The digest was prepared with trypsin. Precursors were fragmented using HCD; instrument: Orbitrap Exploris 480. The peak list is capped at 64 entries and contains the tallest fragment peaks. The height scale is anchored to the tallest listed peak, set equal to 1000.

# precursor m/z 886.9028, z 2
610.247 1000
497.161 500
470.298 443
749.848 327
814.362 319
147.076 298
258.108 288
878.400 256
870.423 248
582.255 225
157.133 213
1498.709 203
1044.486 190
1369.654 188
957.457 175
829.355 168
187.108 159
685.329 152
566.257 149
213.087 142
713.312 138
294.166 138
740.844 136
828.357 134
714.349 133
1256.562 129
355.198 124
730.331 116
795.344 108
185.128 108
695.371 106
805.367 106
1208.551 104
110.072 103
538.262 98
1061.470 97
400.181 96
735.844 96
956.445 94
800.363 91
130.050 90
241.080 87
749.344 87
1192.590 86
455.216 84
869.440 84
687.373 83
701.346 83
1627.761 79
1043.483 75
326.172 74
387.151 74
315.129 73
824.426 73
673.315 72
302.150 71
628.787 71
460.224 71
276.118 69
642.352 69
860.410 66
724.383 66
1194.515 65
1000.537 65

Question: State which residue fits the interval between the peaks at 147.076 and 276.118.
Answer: The gap amounts to 129.042; the matching residue is glutamate (E) at residue mass 129.043.

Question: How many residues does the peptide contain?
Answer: The peptide has 15 residues.

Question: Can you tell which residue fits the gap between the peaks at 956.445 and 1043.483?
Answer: The interval measures 87.038 and matches serine (S), residue mass 87.032.

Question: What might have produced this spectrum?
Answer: AIEDHFDKSPDLEEQ 99%

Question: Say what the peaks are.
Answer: y1 at 147.08, y2 at 276.12, y6 at 730.33, b2 at 185.13, b5 at 566.26, b7 at 828.36, b8 at 956.45, b9 at 1043.48, b13++ at 749.34, y1-NH3 at 130.05, y2-H2O at 258.11, y3-H2O at 387.15, a2 at 157.13, a5 at 538.26, int. PDL at 326.17, int. PDLE at 455.22, immonium H at 110.07

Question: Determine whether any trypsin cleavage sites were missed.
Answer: 1, on the C-terminal side of K8.

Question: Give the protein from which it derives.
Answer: UTP--glucose-1-phosphate uridylyltransferase (SAMN02745218_00885, A0A1M4WPL2, Desulfofundulus australicus), residues 62 to 76 (other genes whose proteins hold it: 1).

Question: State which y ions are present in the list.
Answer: y1, y2 and y6.